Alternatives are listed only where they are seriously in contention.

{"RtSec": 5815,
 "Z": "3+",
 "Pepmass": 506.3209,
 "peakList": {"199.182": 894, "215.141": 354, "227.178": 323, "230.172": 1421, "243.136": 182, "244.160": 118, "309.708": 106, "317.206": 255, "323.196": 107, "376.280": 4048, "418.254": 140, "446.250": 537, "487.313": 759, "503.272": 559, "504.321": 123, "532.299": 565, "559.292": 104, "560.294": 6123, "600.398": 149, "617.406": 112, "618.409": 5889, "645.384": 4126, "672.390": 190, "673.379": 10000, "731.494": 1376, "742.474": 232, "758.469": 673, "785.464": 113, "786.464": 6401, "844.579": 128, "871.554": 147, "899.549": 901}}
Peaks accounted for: 376.280 -> y1 +K(tmt) | 618.409 -> y3 +LE | 309.708 -> y3^2 | 731.494 -> y4 +I | 844.579 -> y5 +L | 317.206 -> b1 +(tmt)-S | 446.250 -> b2 +E | 503.272 -> b3 +G | 560.294 -> b4 +G | 673.379 -> b5 +I | 786.464 -> b6 +L | 899.549 -> b7 +I | 487.313 -> y2-H2O | 244.160 -> y2-H2O^2 | 600.398 -> y3-H2O | 418.254 -> a2 | 532.299 -> a4 | 645.384 -> a5 | 758.469 -> a6 | 871.554 -> a7 | 199.182 -> int IL-CO | 215.141 -> int LE-CO | 227.178 -> int IL | 243.136 -> int LE | 230.172 -> whole tag
Best hit: (tmt)-SEGGILILEK(tmt)
ID confidence: secure, 99%
Formula: C63[13C]8H123N13[15N]2O20 | Calculated mass: 1515.9278 Da | Error: +8.6 ppm | Bond coverage: 8 of 9 | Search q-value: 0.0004 | From protein: Phenylalanine--tRNA ligase beta subunit (pheT, B8G0L9) | Position in protein: 135-144 | Observed mass: 1515.941 Da

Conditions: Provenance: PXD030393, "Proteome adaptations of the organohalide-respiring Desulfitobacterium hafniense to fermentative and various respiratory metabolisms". Organism: Desulfitobacterium hafniense DCB-2. Sample conditions: strain: DCB-2; material: cells; extract: OFF-Gel peptide fraction; fraction: 02. Proteins were subjected to digestion with trypsin. Fragmentation: HCD; instrument: Orbitrap Fusion Lumos.